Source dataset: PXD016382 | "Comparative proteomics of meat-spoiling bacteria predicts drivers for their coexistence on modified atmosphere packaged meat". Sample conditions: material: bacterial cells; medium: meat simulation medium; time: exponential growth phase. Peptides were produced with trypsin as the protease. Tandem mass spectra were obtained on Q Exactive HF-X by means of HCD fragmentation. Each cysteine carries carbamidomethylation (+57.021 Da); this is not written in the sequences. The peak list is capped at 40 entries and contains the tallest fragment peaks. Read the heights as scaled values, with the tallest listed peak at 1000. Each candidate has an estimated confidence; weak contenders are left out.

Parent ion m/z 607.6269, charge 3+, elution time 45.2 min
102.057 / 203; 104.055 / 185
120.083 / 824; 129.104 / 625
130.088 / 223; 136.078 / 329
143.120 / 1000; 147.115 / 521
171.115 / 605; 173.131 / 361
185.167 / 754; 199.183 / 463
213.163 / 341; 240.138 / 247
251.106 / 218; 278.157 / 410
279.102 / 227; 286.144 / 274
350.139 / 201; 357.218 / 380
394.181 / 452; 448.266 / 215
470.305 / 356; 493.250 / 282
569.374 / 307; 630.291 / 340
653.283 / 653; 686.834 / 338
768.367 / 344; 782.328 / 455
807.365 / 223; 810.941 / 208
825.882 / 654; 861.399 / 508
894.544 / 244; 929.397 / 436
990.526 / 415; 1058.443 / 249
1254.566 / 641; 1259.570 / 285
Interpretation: VADYITDHVDEDGIMK
Confidence: confident, 99%
Formula: C78H121N19O29S
Calculated monoisotopic mass: 1819.8298 Da
Share of listed intensity explained: 50%
Protein match: Cof-type HAD-IIB family hydrolase (ykrA, A0A1D2LTI8)
Position in protein: 233-248
Species: Brochothrix thermosphacta
Observed mass: 1819.859 Da
Fragment assignments: 102.057 immonium E; 104.055 immonium M; 129.104 y1-H2O; 130.088 y1-NH3; 136.078 immonium Y; 143.120 a2; 147.115 y1; 171.115 b2; 251.106 internal-DY-CO; 278.157 y2; 279.102 internal-DY; 286.144 b3; 350.139 internal-ADY; 448.266 y4; 630.291 y11++; 686.834 y12++; 768.367 y13++; 807.365 y7; 825.882 y14++; 861.399 y15++; 1259.570 y11
Probably co-isolated: VLEKVPVEFECVCSK, 3+, precursor 608.32. Ions: 213.163 b2; 394.181 y3; 470.305 b4; 493.250 y4; 569.374 b5; 653.283 y5; 782.328 y6; 894.544 b8; 929.397 y7; 1058.443 y8; 1254.566 y10